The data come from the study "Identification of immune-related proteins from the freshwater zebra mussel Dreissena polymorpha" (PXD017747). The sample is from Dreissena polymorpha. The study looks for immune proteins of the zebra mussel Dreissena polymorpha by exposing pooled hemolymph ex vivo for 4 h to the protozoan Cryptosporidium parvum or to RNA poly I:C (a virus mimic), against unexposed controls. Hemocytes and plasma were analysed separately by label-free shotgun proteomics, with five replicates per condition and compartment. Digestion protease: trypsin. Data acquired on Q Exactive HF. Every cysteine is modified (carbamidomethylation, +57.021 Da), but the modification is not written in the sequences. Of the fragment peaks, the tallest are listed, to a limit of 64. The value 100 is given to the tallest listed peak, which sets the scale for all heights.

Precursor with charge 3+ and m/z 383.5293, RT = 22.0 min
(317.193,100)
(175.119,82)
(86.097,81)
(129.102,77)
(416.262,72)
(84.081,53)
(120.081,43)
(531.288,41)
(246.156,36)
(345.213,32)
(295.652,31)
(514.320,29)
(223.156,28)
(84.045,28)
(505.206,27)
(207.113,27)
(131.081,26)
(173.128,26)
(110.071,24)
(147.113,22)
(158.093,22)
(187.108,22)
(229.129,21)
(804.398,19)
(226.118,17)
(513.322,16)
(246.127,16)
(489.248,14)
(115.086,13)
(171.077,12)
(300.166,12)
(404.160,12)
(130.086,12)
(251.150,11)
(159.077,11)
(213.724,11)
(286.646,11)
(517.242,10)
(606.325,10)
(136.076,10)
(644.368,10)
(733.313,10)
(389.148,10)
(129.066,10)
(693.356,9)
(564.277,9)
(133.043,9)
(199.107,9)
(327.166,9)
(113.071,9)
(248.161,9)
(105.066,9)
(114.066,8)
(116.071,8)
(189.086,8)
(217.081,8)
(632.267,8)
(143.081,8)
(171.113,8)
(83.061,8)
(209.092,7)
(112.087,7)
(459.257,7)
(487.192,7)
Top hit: TDKCIDVAAR
Confidence: very strong
Other candidates: -
Chemical formula: C46H81N15O17S
Calculated mass: 1147.5656 Da
Precursor error: +0.4 ppm
Explained intensity: 51%
Precursor neutral mass: 1147.566 Da
Fragment ions:
- imm. K-17, 84.08
- imm. L/I, 86.10
- imm. R-17, 112.09
- int(AA-28), 115.09
- imm. C(cam), 133.04
- int(AA), 143.08
- y(1)-17, 158.09
- int(VA), 171.11
- y(1), 175.12
- a(2), 189.09
- b(2), 217.08
- y(2)-17, 229.13
- y(2), 246.16
- y(3)-17, 300.17
- y(3), 317.19
- b(3)-18, 327.17
- int(CID), 389.15
- int(DKC), 404.16
- y(4), 416.26
- b(4)-18, 487.19
- b(4), 505.21
- int(DKCI), 517.24
- y(5), 531.29
- y(6), 644.37
- b(6), 733.31
- y(7), 804.40